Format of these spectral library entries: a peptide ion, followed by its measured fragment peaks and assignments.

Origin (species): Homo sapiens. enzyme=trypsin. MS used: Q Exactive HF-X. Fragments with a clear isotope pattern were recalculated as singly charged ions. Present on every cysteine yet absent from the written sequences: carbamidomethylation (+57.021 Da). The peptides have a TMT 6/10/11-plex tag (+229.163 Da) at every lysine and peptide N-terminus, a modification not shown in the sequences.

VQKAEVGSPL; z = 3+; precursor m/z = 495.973
102.055(0.096)(E immonium) 110.071(1.000) 120.081(0.082) 136.076(0.085)
158.092(0.072) 175.119(0.303) 213.263(0.191) 229.155(0.596)(y2)
230.170(0.725)(tag ion) 288.203(0.074) 329.239(0.079)(b1) 349.106(0.092)
376.276(0.218) 407.781(0.099)(b3²⁺) 462.786(0.064) 482.815(0.101)
491.303(0.088) 530.314(0.080) 595.292(0.111) 644.373(0.060)
760.488(0.304) 834.394(0.066) 834.470(0.101) 851.540(0.080)
876.487(0.066) 885.593(0.089)(b4) 986.641(0.224)(a5) 1014.635(0.770)(b5)
1034.613(0.751) 1085.707(0.082)(a6) 1093.667(0.174) 1113.703(0.230)(b6)
1132.680(0.060) 1170.725(0.466)(b7) 1222.711(0.151) 1229.762(0.407)(a8)
1239.745(0.156)(b8-H2O) 1257.758(0.167)(b8) 1665.938(0.093) 1672.946(0.083)
Chance of being right: 0.99

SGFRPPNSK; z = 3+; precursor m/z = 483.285
102.055(0.060) 110.071(0.558) 112.087(0.063)(R-NH3 immonium) 120.081(0.076)(F immonium)
158.092(0.065) 169.134(0.057) 173.150(0.100) 175.119(0.216)
176.159(0.057) 186.153(0.063) 188.160(0.071) 213.589(0.068)
213.598(0.074) 230.170(1.000)(tag ion) 248.180(0.101) 251.652(0.073)
331.867(0.054) 358.228(0.072) 359.211(0.048) 374.222(0.063)(b2)
376.275(0.353)(y1) 415.759(0.050) 451.268(0.077) 457.295(0.054)
463.307(0.063)(y2) 473.328(0.070) 490.319(0.080) 539.278(0.072)
660.364(0.119)(b4-NH3) 674.401(0.086)(y4) 771.456(0.134)(y5) 845.515(0.060)
1073.622(0.058) 1090.580(0.055) 1090.646(0.081) 1218.741(0.079)
1272.756(0.060) 1289.778(0.388) 1291.711(0.406) 1292.781(0.524)
Chance of being right: 0.99

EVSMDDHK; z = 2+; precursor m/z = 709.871
110.071(0.055)(H immonium) 155.126(0.014) 157.133(0.027) 173.150(0.027)
175.119(0.026) 175.157(0.022) 186.153(0.022) 188.160(0.026)
213.161(0.064) 213.170(0.083) 230.170(0.365)(tag ion) 331.217(0.081)(a1)
357.211(0.028) 359.213(0.250)(b1) 376.276(0.192)(y1) 430.286(0.048)(a2)
458.281(0.107)(b2) 513.335(0.496)(y2) 545.314(0.073)(b3) 628.362(0.117)(y3)
676.353(0.025)(b4) 693.379(0.020) 700.865(0.043)(prec-H2O²⁺) 743.389(0.029)(y4)
791.381(0.168)(b5) 874.427(0.021)(y5) 888.396(0.012)(b6-H2O) 906.408(0.397)(b6)
961.460(0.060)(y6) 1015.475(0.018)(a7) 1043.470(0.041)(b7) 1060.533(0.048)(y7)
1061.477(0.039) 1171.564(0.012) 1189.573(0.024) 1244.593(0.060)
1260.604(0.056) 1262.610(0.385) 1354.626(0.065) 1418.735(1.000)(prec)
Chance of being right: 0.99

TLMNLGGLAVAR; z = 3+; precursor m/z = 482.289
104.053(0.224)(M immonium) 110.071(0.120) 120.081(0.132) 143.118(0.127)(internal LG-CO)
158.093(0.079)(y1-NH3) 171.113(0.151)(internal LG) 175.119(0.363)(y1) 183.113(0.056)
190.053(0.056) 200.139(0.055)(internal NL-CO) 213.099(0.113) 228.135(0.151)(internal NL)
229.130(0.140)(y2-NH3) 230.170(0.255)(tag ion) 242.150(0.099)(internal GLA) 246.156(0.132)(y2)
248.181(0.104) 299.172(0.162)(internal GGLA) 331.218(0.215)(b1) 345.225(0.185)(y3)
376.276(0.109) 416.262(0.621)(y4) 416.307(0.075)(a2) 428.805(0.079)
433.298(0.062) 444.302(0.780)(b2) 463.309(0.077) 529.346(0.086)(y5)
547.348(0.073)(a3) 575.343(0.687)(b3) 586.368(0.363)(y6) 643.390(0.868)(y7)
661.391(0.138)(a4) 689.386(1.000)(b4) 756.474(0.082)(y8) 859.492(0.057)(b6)
899.487(0.122)(b7-NH3) 916.514(0.156)(b7) 1003.672(0.058) 1060.693(0.160)
Chance of being right: 0.99